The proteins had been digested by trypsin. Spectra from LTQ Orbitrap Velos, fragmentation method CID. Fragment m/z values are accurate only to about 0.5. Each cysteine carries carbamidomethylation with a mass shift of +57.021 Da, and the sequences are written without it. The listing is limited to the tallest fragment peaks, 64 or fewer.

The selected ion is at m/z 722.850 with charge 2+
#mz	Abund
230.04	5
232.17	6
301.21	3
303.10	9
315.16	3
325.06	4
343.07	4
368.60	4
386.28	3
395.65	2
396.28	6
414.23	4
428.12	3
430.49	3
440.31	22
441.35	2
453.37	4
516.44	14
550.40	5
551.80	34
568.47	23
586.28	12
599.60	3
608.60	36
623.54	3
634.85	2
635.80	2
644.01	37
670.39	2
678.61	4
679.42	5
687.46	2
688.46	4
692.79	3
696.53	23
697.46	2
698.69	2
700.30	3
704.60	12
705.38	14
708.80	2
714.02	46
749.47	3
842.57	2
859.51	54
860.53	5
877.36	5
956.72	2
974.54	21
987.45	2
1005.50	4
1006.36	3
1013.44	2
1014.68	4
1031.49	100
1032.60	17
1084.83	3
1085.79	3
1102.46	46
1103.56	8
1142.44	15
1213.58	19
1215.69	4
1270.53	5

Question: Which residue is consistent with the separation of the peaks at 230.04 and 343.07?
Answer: Taking the difference yields 113.03, in agreement with leucine or isoleucine (L/I), residue mass 113.08.

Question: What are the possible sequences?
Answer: {"SAALAGDYQQHAGR": "confident, 99%"}

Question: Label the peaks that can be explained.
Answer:
230.04 b3
232.17 y2
303.10 y3
315.16 a4
325.06 b4-H2O
343.07 b4
386.28 a5
396.28 b5-H2O
414.23 b5
440.31 y4
441.35 y4 13C
453.37 b6-H2O
516.44 y9²⁺
550.40 y5-H2O
551.80 y10²⁺
568.47 y5
586.28 b7
608.60 y11²⁺
644.01 y12²⁺
696.53 y6
697.46 y6 13C
714.02 prec-H2O²⁺
749.47 b8
859.51 y7
877.36 b9
974.54 y8
987.45 b10-H2O
1005.50 b10
1006.36 b10 13C
1013.44 y9-H2O
1031.49 y9
1032.60 y9 13C
1102.46 y10
1103.56 y10 13C
1142.44 b11
1213.58 b12
1215.69 y11
1270.53 b13

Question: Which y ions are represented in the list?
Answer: y2, y3, y4, y5, y6, y7, y8, y9, y10, y11 and y12.

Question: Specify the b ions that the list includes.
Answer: b3, b4, b5, b7, b8, b9, b10, b11, b12 and b13.

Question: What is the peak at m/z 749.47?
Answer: For m/z 749.47, the assignment is b8: the first 8 residues (SAALAGDY), charge 1+.